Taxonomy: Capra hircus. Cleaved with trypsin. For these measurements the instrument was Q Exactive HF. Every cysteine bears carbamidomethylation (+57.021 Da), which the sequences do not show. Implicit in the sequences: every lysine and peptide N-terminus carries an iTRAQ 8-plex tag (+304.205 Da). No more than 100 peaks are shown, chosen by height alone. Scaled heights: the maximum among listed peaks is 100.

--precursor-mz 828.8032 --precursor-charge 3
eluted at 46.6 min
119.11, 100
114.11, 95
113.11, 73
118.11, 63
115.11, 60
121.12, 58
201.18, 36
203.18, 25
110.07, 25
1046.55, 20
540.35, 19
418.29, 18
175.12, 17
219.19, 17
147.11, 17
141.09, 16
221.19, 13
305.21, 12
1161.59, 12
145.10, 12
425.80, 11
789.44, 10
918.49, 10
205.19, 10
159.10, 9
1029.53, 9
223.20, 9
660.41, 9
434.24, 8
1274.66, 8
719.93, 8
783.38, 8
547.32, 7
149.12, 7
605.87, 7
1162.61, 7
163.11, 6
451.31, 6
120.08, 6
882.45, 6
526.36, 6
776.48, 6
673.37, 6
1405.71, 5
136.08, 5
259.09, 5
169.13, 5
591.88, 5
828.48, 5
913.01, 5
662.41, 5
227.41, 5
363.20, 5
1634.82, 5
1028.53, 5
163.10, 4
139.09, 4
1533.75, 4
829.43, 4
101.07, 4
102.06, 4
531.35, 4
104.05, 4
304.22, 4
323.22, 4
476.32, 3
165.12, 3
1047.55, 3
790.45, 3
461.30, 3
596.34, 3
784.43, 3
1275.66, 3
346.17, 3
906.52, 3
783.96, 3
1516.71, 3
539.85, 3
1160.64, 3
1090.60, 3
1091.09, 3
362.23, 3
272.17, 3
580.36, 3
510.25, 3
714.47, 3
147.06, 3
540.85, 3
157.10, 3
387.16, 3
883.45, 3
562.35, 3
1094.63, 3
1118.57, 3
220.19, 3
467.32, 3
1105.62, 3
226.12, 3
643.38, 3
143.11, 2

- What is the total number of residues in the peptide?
  Residues: 16.

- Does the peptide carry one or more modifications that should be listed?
  Negative.

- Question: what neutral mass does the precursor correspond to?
  2483.388 Da, i.e. (m/z − 1.00728) × 3.

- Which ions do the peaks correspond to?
  175.12 y1
363.20 y3
434.24 y4
547.32 y5
660.41 y6
789.44 y7
918.49 y8
1046.55 y9
1161.59 y10
1274.66 y11
1405.71 y12
1533.75 y13
1634.82 y14
418.29 b1
425.80 b2++
540.35 b4++
605.87 b5++
662.41 b6++
719.93 b7++
783.96 b8++
913.01 b10++
346.17 y3-NH3
643.38 y6-NH3
1028.53 y9-H2O
1029.53 y9-NH3
1516.71 y13-NH3
467.32 b3-H2O++
531.35 b4-H2O++
101.07 Q immonium
102.06 E immonium
104.05 M immonium
113.11 reporter ion
114.11 reporter ion
115.11 reporter ion
118.11 reporter ion
119.11 reporter ion
121.12 reporter ion
540.85 b4++ 13C
790.45 y7 13C
1047.55 y9 13C
1275.66 y11 13C

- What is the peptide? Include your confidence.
  LKTQMLDQEELLASTR (prob. 99%)

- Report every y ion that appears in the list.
  y1, y3, y4, y5, y6, y7, y8, y9, y10, y11, y12, y13 and y14.

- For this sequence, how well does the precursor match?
  We calculate m/z 828.8032, so the error is 0.0 ppm.

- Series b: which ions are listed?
  b1, b2, b4, b5, b6, b7, b8 and b10.

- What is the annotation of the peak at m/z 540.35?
  The signal at m/z 540.35 corresponds to b4++, namely the first 4 residues (LKTQ), charge 2+.